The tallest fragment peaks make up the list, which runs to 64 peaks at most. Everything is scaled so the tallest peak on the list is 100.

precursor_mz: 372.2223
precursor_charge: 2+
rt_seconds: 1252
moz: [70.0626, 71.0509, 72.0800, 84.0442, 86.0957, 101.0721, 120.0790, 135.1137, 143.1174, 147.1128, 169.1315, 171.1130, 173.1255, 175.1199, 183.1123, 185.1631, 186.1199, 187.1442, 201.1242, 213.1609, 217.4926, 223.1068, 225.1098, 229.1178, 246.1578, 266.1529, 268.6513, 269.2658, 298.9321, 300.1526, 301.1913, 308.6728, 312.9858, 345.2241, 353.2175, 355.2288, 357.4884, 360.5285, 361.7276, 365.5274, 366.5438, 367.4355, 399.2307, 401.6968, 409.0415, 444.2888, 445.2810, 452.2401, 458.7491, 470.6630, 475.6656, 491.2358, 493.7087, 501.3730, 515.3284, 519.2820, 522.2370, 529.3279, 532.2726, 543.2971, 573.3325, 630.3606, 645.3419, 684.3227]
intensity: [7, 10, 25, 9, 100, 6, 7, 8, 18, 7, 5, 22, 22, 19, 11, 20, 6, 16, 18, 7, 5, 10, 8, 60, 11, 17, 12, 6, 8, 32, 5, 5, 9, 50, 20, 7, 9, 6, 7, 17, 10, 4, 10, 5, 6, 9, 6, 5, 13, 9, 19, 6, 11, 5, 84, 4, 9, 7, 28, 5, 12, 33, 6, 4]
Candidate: LDAVVAR [fairly confident]
Modified residues: none
Elemental formula: C32H58N10O10
Calculated mass: 742.4337 Da
Matched intensity: 51%
Cleavages seen: 6 of 6
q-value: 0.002
Stretches of unproven order: none
Fragment ions: 72.08 immonium V | 86.10 immonium L/I | 143.12 int(AV-CO) | 171.11 int(AV) | 175.12 y1 | 201.12 a2 | 229.12 b2 | 246.16 y2 | 300.15 b3 | 345.22 y3 | 399.23 b4 | 444.29 y4 | 515.33 y5 | 630.36 y6

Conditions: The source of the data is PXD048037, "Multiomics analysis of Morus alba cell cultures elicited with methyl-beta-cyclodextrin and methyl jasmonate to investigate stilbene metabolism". The sample originates from Morus alba. Sample conditions: material: suspension culture cells; extract: total protein, phenol extraction, tryptic digest. Protein cleavage by trypsin. Recorded with CID fragmentation (instrument: 6550 iFunnel Q-TOF LC/MS).